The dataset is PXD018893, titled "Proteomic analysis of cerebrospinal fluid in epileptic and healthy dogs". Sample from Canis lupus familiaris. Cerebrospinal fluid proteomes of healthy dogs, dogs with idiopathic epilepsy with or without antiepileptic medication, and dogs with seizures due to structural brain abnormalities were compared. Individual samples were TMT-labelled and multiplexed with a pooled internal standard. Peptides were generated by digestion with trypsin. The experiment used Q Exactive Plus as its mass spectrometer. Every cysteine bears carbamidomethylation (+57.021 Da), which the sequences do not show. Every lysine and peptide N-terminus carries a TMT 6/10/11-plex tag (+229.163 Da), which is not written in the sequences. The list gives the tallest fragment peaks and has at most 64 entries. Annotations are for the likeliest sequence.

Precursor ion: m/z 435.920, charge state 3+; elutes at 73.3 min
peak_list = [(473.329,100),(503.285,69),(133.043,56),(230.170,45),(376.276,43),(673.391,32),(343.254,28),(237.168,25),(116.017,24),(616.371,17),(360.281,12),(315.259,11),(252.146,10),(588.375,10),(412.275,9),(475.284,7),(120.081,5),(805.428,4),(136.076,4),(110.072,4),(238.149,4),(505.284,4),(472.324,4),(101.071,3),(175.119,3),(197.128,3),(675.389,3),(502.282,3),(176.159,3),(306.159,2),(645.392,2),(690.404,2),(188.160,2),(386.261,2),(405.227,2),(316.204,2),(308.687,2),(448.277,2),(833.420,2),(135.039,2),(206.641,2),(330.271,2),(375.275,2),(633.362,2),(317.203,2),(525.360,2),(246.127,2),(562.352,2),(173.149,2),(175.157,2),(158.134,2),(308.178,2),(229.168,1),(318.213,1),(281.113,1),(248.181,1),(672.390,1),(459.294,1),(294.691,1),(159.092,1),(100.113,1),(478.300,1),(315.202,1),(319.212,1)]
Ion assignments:
| m/z | ion |
|---|---|
| 376.276 | y1+ +K |
| 473.329 | y2+ +P |
| 237.168 | y2++ |
| 633.362 | y3+ +C |
| 343.254 | b1+ +I |
| 503.285 | b2+ +C |
| 616.371 | b3+ +L |
| 673.391 | b4+ +G |
| 833.420 | b5+ +C |
| 315.259 | a1+ |
| 588.375 | a3+ |
| 645.392 | a4+ |
| 805.428 | a5+ |
| 133.043 | imm C(cam) |
| 230.170 | whole tag |
Peptide matches:
- ICLGCPK 0.99
Theoretical neutral mass: 1304.7350 Da; Bond coverage: 6 of 6; Precursor neutral mass: 1304.738 Da; Order taken from the database: none